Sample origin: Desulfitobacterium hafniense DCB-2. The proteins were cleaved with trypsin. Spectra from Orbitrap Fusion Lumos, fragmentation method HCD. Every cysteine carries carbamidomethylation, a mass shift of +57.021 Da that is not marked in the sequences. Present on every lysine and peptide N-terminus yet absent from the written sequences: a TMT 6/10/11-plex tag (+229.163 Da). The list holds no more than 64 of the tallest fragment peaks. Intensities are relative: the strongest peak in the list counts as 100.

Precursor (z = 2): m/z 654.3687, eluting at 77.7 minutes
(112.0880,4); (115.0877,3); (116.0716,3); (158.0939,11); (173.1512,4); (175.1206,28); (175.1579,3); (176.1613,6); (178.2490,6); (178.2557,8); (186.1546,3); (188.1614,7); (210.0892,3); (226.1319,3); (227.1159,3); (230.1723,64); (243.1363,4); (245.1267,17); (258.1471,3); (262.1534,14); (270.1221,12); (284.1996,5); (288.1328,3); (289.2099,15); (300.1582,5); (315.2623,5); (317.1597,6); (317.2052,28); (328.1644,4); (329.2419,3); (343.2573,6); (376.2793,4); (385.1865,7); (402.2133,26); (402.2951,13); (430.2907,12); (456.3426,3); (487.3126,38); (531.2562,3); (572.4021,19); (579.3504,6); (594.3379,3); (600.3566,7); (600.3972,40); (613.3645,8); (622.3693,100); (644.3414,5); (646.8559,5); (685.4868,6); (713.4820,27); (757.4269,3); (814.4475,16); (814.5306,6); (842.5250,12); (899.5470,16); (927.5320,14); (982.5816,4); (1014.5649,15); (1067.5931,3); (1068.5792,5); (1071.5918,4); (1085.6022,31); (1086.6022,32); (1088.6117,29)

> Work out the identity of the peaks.
622.37 is precursor-CH4SO(2+); 230.17 is tag ion; 600.40 is b4; 487.31 is b3; 175.12 is y1; 317.21 is b1; 713.48 is b5; 402.21 is y7-H2O(2+); 572.40 is a4; 245.13 is y2-NH3; 814.45 is y8-CH4SO; 899.55 is b7; 289.21 is a1; 262.15 is y2; 927.53 is y9-CH4SO; 402.30 is a2; 842.53 is b6; 430.29 is b2; 158.09 is y1-NH3; 814.53 is a6; 685.49 is a5; 644.34 is y6-CH4SO; 284.20 is int. IGI; 300.16 is int. LEG; 982.58 is b8-CH4SO; 112.09 is immonium R-NH3; 531.26 is y5-CH4SO; 757.43 is y7-CH4SO

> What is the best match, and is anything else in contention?
SIGILEGM[Oxidation]SR
How sure: 99%